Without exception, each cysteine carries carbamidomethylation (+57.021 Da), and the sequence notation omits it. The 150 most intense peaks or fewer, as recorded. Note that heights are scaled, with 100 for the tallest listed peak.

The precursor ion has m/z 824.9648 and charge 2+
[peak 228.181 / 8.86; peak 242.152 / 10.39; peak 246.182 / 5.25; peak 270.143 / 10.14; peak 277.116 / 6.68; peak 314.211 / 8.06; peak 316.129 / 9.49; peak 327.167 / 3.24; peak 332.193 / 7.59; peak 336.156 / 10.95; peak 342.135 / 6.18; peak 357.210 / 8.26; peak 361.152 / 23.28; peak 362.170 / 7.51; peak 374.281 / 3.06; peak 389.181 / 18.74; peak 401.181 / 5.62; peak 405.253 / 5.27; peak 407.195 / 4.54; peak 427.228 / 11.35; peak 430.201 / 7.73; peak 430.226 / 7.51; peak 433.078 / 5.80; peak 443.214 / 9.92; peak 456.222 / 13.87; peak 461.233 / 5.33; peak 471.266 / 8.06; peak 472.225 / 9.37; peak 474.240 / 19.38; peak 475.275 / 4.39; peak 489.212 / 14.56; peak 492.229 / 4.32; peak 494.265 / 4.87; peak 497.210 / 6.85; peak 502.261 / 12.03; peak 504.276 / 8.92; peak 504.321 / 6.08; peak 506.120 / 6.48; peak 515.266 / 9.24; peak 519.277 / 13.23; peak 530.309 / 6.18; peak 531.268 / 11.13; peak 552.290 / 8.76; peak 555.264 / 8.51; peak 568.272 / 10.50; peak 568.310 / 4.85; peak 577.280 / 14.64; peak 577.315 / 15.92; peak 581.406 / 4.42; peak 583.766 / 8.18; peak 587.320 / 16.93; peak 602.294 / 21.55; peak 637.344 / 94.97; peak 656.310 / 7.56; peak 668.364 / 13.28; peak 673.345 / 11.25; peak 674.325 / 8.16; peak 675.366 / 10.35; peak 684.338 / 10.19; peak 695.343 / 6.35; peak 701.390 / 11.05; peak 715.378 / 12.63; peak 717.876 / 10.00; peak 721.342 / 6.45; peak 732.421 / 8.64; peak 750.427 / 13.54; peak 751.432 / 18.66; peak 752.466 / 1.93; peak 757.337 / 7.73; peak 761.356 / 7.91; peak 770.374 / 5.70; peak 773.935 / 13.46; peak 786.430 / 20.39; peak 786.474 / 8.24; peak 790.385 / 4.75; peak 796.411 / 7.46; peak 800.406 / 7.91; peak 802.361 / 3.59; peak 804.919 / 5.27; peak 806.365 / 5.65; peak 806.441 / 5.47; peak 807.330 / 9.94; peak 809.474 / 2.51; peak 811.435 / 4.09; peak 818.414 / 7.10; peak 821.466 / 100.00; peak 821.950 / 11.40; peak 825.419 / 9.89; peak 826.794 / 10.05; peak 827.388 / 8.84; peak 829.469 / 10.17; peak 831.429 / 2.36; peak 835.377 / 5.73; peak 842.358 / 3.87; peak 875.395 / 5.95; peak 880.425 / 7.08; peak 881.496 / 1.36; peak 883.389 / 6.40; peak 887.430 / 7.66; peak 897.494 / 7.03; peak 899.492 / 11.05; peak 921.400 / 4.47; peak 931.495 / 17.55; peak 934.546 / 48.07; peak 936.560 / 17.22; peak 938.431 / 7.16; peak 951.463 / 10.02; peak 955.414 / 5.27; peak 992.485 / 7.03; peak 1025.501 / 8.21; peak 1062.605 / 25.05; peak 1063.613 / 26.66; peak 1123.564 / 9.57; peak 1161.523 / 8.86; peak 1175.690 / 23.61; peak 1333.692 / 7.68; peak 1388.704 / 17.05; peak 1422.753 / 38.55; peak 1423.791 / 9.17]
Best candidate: LISCLQLALPFFAR [0.99]
Mods: only the fixed ones | Mass error: -1.2 ppm | Explained intensity: 38% | Cleavages seen: 8 of 13 | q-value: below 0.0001 | Observed mass: 1647.915 Da | Order taken from the database: P10-R14
Assigned peaks: y5+ 637.344, y6+ 750.427, y7+ 821.466, y8+ 934.546, y9+ 1062.605, y10+ 1175.690, y11++ 668.364, y12+ 1422.753, b4+ 474.240, b5+ 587.320, b6+ 715.378, b8+ 899.492, b4-H2O+ 456.222, b7-NH3+ 811.435, b8-H2O+ 881.496, ISC internal 361.152, SCLQ internal 489.212, CLQL internal 515.266, y9+ iso1 1063.613

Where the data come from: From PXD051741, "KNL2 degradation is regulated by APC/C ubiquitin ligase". organism=Arabidopsis thaliana. The study asks how the kinetochore protein KNL2 is degraded in Arabidopsis and tests the role of the APC/C ubiquitin ligase. Tagged KNL2 was affinity-purified from Arabidopsis suspension cells, and the co-purified proteins were identified by gel-based LC-MS/MS to find interaction partners, including ubiquitin-pathway proteins. The sample was digested using trypsin. MS/MS acquired on maXis.